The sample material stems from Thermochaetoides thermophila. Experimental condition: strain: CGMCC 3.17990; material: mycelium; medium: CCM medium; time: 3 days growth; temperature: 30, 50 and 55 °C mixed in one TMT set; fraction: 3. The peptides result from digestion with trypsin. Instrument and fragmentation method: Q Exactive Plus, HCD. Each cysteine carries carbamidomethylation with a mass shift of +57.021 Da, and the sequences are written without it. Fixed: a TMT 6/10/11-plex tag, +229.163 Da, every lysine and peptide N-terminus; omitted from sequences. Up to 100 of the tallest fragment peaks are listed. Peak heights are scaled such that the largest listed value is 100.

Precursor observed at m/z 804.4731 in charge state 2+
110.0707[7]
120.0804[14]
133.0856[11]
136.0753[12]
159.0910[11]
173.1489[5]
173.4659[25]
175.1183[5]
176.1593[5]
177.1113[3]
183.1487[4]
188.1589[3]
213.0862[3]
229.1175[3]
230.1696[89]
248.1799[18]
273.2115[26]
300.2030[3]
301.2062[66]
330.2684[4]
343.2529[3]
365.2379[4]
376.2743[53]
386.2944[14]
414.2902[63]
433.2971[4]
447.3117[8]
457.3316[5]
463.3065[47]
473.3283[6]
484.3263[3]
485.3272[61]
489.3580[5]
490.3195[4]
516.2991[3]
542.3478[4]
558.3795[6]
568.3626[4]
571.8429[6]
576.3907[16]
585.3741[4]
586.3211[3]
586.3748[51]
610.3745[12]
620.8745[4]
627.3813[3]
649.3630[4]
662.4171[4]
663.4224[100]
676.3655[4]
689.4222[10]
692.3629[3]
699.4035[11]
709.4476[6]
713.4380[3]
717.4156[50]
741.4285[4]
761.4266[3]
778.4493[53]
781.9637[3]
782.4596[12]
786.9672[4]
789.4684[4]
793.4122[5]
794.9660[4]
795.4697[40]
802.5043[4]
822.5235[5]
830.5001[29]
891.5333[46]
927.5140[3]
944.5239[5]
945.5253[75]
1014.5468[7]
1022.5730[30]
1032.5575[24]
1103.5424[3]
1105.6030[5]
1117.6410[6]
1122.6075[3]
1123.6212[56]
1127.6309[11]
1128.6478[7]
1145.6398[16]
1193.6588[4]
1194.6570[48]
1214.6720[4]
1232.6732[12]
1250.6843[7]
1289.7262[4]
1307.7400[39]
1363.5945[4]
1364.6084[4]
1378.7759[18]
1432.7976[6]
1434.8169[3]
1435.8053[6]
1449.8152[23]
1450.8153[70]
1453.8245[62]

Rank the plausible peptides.
ALATMIDSLSK
Probability correct: 0.99
Competing matches: n/a

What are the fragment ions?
{"y4": 663.4224, "tag ion": 230.1696, "b7": 945.5253, "b1": 301.2062, "b2": 414.2902, "b3": 485.3272, "y8": 1123.6212, "y5": 778.4493, "y1": 376.2743, "b4": 586.3748, "b5": 717.4156, "y9": 1194.6570, "y2": 463.3065, "y6": 891.5333, "precursor-H2O++": 795.4697, "y10": 1307.7400, "y7": 1022.5730, "b6": 830.5001, "a1": 273.2115, "b8": 1032.5575, "b9": 1145.6398, "y3": 576.3907, "a2": 386.2944, "b10": 1232.6732, "b5-H2O": 699.4035, "b9-H2O": 1127.6309, "a5": 689.4222, "b8-H2O": 1014.5468, "a9": 1117.6410, "y3-H2O": 558.3795, "a3": 457.3316, "y8-H2O": 1105.6030, "b10-H2O": 1214.6720, "a6": 802.5043, "y10-H2O": 1289.7262, "b4-H2O": 568.3626, "internal ID": 229.1175, "y5-NH3": 761.4266, "b7-H2O": 927.5140}

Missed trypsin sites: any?
Count: 0.